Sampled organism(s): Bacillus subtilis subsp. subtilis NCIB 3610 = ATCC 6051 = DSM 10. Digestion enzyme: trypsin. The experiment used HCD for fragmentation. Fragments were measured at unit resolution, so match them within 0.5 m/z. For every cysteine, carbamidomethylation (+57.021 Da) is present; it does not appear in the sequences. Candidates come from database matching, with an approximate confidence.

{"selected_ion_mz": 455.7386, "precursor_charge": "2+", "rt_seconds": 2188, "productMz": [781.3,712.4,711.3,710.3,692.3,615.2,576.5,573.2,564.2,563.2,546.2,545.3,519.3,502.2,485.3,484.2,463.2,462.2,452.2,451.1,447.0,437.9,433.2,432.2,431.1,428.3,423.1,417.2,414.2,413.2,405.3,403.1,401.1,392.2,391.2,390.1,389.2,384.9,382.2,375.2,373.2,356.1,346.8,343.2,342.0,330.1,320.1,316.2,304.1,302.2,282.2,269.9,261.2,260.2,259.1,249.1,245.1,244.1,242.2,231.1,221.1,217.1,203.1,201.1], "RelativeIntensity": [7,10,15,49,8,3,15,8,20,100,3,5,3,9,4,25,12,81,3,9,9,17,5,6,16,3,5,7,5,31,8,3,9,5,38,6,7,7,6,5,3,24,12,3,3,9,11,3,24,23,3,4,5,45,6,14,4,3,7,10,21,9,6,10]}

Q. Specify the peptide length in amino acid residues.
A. Number of residues: 8.

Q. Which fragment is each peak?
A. 260.2 (y2 +IK); 391.2 (y3 +M); 462.2 (y4 +A); 563.2 (y5 +T); 710.3 (y6 +F); 781.3 (y7 +A); 201.1 (b2 +EA); 242.2 (y2-H2O); 373.2 (y3-H2O); 545.3 (y5-H2O); 692.3 (y6-H2O); 330.1 (b3-H2O); 431.1 (b4-H2O); 502.2 (b5-H2O); 320.1 (a3); 392.2 (y3 iso1); 432.2 (b4-H2O iso1); 463.2 (y4 iso1); 564.2 (y5 iso1); 711.3 (y6 iso1)

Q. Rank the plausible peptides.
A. EAFTAMIK
Probability: 99%
Not ruled out: none in contention

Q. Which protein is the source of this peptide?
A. Carbamoyl phosphate synthase arginine-specific large chain (carB, P18185), residues 186 to 193.

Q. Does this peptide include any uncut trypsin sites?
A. Zero missed sites.